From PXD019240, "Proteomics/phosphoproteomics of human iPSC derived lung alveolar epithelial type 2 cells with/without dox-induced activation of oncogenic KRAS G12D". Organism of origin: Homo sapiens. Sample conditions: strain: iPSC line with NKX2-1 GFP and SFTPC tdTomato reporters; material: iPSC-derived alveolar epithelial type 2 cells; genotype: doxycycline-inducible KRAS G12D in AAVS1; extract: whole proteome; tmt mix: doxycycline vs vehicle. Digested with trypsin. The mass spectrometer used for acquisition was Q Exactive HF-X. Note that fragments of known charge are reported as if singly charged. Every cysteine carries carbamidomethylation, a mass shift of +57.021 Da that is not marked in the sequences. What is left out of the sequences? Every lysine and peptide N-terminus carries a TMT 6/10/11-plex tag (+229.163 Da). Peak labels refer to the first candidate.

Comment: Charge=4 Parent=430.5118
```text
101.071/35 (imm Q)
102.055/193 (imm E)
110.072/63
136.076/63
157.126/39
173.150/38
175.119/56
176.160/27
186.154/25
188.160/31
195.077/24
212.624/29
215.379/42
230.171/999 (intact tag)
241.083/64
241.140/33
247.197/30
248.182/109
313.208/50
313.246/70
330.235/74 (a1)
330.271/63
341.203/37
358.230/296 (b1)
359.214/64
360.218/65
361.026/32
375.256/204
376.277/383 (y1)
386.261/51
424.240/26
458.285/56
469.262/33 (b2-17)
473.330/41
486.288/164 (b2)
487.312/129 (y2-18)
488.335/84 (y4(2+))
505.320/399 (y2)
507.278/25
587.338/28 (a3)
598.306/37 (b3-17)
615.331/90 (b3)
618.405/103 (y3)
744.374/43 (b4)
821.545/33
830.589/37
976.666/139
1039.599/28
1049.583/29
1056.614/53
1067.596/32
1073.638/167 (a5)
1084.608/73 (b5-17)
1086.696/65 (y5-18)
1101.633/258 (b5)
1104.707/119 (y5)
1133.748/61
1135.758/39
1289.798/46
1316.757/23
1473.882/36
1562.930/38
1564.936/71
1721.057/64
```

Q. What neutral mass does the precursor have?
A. 1718.018 Da, which is the difference m/z − 1.00728 multiplied by 4.

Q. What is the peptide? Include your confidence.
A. {"QQEEKIEK": "99%"}

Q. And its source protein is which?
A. Tubulin-specific chaperone A (TBCA, O75347), residues 32 to 39.